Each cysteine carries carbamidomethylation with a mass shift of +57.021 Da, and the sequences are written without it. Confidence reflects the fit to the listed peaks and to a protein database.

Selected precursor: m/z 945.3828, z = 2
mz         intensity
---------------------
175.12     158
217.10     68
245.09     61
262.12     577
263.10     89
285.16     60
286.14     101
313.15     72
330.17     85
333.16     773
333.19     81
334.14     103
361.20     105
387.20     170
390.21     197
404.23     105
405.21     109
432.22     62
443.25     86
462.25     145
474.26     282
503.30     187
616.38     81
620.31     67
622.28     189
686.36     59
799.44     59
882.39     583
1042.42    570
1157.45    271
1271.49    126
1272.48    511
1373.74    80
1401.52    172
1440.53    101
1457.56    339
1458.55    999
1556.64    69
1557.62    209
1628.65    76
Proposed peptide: FNAVGEN[+0.9840]DCPYCTWR, 0.98
PTMs: deamidation on N7
Formula: C81H112N22O27S2
Theoretical neutral mass: 1888.7509 Da
Bonds covered: 12 of 14
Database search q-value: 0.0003
Protein: Sll0394 protein (sll0394, Q55735)
Taxon: Synechocystis sp.
Stretches of unproven order: F1-N2, P10-Y11
Fragment annotation:
- y1, 175.12
- b2-NH3, 245.09
- b2, 262.12
- int(NAV), 285.16
- int(VGE), 286.14
- b3, 333.16
- y2, 361.20
- a4, 404.23
- b4, 432.22
- y3, 462.25
- y4, 622.28
- y6, 882.39
- y7, 1042.42
- y8, 1157.45
- y9, 1272.48
- y10, 1401.52
- y11-H2O, 1440.53
- y11, 1458.55
- y12, 1557.62
- y13, 1628.65

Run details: The sample was prepared from Synechocystis sp. PCC 6803 substr. GT-I. Sample details: strain: PCC 6803 substrain GT-I; material: cells; medium: BG-11; setting: turbidostat photobioreactor, artificial day-night light regime, 7% CO2. Digestion protease: trypsin. The measurements used Q Exactive HF as the mass spectrometer and HCD for fragmentation.